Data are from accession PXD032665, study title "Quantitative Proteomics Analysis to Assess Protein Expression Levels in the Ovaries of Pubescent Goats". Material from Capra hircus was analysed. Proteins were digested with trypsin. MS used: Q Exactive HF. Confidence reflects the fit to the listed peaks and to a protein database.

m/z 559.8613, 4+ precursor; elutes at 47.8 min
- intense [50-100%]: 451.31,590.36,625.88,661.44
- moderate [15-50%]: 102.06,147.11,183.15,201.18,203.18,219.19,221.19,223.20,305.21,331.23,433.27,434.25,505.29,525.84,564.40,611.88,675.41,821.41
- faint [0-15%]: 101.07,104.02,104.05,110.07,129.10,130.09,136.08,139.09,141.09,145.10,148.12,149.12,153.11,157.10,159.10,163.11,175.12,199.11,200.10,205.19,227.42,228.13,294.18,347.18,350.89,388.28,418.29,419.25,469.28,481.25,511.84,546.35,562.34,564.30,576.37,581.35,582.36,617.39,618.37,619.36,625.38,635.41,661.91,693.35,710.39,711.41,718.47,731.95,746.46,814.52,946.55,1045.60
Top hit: (+304.21)-EALK(+304.21)EAVILPIK(+304.21) (99%)
Elemental formula: C83[13C]21H182N23[15N]3O26 | Calculated monoisotopic mass: 2235.4334 Da | Precursor mass error: -7.7 ppm | Matched intensity: 48% | Backbone bonds with an ion: 11 of 11 | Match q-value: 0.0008 | Neutral mass: 2235.416 Da | Order taken from the database: none
Peak identities: 102.06 Imm-E, 305.21 whole tag, 331.23 y3++, 434.25 b1, 451.31 y1, 505.29 b2, 525.84 b4++, 564.40 y2, 581.35 b5-H2O++, 590.36 b5++, 618.37 b3, 625.88 b6++, 661.44 y3, 675.41 b7++, 731.95 b8++